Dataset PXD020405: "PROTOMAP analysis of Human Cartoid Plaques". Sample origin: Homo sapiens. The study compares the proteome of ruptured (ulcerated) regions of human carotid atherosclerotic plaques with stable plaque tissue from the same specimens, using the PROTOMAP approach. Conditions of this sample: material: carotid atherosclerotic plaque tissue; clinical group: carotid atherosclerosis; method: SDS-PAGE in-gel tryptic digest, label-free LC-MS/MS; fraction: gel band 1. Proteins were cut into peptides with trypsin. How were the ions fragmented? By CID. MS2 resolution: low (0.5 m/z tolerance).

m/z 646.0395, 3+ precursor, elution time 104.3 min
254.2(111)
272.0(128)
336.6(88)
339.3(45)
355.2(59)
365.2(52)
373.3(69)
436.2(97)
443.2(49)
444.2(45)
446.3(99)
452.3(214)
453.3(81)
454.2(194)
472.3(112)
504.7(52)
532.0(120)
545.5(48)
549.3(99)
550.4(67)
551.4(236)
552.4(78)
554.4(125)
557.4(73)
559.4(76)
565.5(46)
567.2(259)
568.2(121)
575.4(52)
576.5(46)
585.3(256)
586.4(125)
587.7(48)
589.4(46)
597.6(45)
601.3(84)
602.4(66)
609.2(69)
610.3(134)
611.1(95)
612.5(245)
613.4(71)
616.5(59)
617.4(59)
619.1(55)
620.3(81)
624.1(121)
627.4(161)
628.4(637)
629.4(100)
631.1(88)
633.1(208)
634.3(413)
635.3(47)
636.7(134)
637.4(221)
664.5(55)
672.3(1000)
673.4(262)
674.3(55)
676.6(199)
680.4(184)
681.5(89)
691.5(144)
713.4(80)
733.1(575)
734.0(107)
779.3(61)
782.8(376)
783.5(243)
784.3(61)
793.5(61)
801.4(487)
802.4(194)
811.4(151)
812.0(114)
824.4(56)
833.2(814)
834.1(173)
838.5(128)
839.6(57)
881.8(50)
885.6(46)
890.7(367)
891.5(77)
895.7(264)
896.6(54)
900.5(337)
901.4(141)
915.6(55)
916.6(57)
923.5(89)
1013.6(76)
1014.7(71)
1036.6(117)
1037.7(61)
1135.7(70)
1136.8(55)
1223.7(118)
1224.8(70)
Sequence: (+27.99)-KDTVIKPLLVEPEGLEK (confidence 0.80); or K(+27.99)DTVIKPLLVEPEGLEK (confidence 0.05)
Same sequence; the site is what is uncertain.
Protein match: Alpha-2-macroglobulin (A2M, P01023) | Location: 896-912 | Taxon: Homo sapiens | Observed mass: 1935.097 Da
Ion assignments for the first candidate: 254.2: b2-H2O; 272.0: b2; 336.6: y6++; 355.2: b3-H2O; 373.3: b3; 446.3: y4; 454.2: b4-H2O; 472.3: b4; 575.4: y5; 585.3: b5; 586.4: b5 isotope; 612.5: y11++; 624.1: b11-H2O++; 633.1: b11++; 672.3: y6; 673.4: y6 isotope; 676.6: y12++; 713.4: b6; 733.1: y13++; 782.8: y14++; 783.5: y7-H2O; 784.3: y7-H2O isotope; 793.5: b7-NH3; 801.4: y7; 802.4: y7 isotope; 833.2: y15++; 890.7: y16++; 895.7: b16++; 900.5: y8; 901.4: y8 isotope; 923.5: b8; 1013.6: y9; 1036.6: b9; 1037.7: b9 isotope; 1135.7: b10; 1136.8: b10 isotope; 1223.7: y11; 1224.8: y11 isotope